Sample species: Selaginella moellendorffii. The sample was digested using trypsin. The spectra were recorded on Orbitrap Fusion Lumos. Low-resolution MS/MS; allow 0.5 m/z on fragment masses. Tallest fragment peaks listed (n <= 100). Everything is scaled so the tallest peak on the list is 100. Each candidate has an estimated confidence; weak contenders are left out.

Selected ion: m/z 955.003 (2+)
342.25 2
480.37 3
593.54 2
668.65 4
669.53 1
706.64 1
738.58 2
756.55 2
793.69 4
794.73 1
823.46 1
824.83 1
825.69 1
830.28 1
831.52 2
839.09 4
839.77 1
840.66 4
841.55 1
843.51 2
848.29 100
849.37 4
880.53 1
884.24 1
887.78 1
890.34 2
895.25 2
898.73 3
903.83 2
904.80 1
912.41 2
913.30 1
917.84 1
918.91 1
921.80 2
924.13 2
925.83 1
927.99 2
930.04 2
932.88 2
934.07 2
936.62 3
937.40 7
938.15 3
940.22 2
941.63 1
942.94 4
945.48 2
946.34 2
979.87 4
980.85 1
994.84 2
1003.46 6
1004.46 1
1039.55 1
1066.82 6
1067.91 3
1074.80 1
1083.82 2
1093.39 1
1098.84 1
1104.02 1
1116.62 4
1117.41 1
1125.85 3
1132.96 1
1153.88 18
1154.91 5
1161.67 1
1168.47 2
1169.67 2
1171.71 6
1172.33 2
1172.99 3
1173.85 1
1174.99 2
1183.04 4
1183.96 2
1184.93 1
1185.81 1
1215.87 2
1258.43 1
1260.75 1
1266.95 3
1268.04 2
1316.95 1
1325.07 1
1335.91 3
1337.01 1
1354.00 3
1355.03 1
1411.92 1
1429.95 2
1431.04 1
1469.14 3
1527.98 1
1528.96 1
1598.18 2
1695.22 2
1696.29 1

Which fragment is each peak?
848.29 = y15^2+; 1153.88 = y10; 1066.82 = y9; 1154.91 = y10 iso1; 793.69 = y7; 979.87 = y8; 668.65 = y12-H2O^2+; 1116.62 = b10; 480.37 = y4; 1354.00 = y12; 898.73 = y16^2+; 1266.95 = y11; 1335.91 = y12-H2O; 1067.91 = y9 iso1; 1268.04 = y11 iso1; 738.58 = b7-H2O; 756.55 = b7; 946.34 = parent-H2O^2+; 1695.22 = y15; 1429.95 = b13; 980.85 = y8 iso1; 1337.01 = y12-H2O iso1; 794.73 = y7 iso1; 1696.29 = y15 iso1; 1355.03 = y12 iso1; 1431.04 = b13 iso1

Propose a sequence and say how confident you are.
LTPEDSISSWSLLSVFK
P(correct): 99%
Next best: none found

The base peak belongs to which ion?
m/z 848.29 is y15^2+: the last 15 residues (PEDSISSWSLLSVFK), charge 2+.

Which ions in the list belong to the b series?
b7, b10 and b13.

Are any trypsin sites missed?
No.

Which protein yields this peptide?
Acylamino-acid-releasing enzyme (SELMODRAFT_168303, D8R6F0), residues 435 to 451 (shared; other genes: 1).